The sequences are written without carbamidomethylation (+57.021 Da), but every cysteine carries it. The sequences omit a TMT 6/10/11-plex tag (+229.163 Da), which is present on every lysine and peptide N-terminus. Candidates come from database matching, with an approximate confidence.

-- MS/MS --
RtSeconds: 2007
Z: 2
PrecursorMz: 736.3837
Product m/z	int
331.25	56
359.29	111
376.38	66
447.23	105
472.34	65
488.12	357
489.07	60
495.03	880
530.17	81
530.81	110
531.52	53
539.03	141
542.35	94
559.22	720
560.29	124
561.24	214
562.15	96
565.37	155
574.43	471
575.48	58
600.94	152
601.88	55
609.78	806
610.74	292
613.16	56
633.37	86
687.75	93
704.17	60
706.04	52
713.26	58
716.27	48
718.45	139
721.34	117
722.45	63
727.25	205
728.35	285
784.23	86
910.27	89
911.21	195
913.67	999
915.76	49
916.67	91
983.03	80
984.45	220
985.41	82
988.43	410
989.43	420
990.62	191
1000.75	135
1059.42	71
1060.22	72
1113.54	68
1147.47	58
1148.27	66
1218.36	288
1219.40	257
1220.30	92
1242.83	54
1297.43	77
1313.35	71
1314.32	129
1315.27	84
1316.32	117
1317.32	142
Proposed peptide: EEAPGAESPSLR (prob. 0.99)
Share of listed intensity explained: 28%; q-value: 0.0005; Source protein: Transmembrane and ubiquitin-like domain-containing protein 1 (Tmub1, Q9JMG3); Protein positions: 64-75; Organism: Mus musculus
Fragment ions: 331.25 (a1), 359.29 (b1), 472.34 (y4), 488.12 (b2), 489.07 (b2 13C), 559.22 (y5 or b3), 713.26 (b5), 727.25 (precursor-H2O++), 784.23 (b6), 913.67 (y9 or b7), 984.45 (y10), 985.41 (y10 13C), 1113.54 (y11), 1297.43 (b11)

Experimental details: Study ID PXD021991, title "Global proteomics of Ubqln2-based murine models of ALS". Species in the dataset: Homo sapiens and Mus musculus. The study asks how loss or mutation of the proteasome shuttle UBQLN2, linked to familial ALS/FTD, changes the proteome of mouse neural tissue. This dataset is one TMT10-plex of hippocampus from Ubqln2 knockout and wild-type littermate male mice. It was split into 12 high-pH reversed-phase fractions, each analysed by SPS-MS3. The sample: material: hippocampus; tmt channels: Ubqln2 knockout and wild type littermates mixed; method: TMT10-plex SPS-MS3, Orbitrap Fusion; fraction: 4. The digestion used trypsin. For these spectra the fragmentation method was CID. Expect fragment mass errors of up to 0.5 m/z.